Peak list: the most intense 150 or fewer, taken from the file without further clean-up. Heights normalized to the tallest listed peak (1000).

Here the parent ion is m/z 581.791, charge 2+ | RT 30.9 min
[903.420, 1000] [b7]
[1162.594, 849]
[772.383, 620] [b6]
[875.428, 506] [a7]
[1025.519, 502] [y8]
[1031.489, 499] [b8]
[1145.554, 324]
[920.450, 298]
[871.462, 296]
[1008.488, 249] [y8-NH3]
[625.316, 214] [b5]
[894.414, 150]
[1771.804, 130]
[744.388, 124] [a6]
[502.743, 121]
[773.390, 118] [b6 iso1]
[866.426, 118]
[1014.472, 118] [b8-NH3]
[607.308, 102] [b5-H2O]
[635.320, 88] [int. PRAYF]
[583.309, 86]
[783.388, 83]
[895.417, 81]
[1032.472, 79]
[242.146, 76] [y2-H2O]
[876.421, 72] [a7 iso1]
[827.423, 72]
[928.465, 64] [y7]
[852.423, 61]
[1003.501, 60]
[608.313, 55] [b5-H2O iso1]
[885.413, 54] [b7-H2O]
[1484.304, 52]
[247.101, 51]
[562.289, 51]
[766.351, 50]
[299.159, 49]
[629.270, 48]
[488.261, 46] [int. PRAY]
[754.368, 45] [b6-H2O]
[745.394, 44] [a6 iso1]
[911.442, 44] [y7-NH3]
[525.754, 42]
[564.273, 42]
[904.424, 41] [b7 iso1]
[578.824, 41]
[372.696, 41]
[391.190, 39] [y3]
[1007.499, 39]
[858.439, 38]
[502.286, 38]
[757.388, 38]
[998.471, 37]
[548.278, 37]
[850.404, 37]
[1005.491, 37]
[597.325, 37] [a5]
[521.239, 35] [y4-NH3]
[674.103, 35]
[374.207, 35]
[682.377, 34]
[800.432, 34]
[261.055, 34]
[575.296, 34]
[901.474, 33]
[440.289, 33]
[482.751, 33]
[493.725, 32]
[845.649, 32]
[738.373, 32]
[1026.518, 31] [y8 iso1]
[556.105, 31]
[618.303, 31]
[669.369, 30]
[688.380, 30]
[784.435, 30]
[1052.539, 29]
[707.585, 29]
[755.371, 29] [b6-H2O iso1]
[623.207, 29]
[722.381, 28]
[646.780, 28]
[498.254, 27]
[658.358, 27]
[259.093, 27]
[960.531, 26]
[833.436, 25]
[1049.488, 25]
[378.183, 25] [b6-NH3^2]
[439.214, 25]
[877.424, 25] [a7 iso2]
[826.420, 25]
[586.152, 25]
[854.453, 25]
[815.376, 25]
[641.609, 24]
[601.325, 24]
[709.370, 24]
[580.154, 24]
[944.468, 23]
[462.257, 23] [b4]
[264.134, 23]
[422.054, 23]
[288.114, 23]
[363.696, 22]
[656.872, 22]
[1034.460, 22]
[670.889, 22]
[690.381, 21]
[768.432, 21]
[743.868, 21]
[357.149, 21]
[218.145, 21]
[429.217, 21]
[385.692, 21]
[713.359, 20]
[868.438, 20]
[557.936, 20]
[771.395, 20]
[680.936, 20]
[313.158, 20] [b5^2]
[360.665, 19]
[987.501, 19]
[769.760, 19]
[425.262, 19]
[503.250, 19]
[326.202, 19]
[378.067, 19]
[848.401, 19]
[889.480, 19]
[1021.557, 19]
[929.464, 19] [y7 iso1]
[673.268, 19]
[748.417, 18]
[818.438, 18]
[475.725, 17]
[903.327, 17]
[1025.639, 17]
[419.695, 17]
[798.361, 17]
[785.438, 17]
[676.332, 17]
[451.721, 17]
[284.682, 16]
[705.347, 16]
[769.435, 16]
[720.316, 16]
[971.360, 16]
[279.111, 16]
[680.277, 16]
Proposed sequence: HPRAYFMQL
Probability correct: 0.80
Next best: HPARYFMQL, probability 0.20
Observed mass: 1161.567 Da

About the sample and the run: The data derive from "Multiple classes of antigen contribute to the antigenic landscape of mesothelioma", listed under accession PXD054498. The sample was prepared from Homo sapiens. Sample conditions: material: pleural effusion cells; clinical group: epithelioid malignant pleural mesothelioma; extract: HLA class I peptides (W6/32 immunoprecipitation). No digest: the peptides were measured without adding a protease. Spectra were acquired on Bruker Daltonics timsTOF series.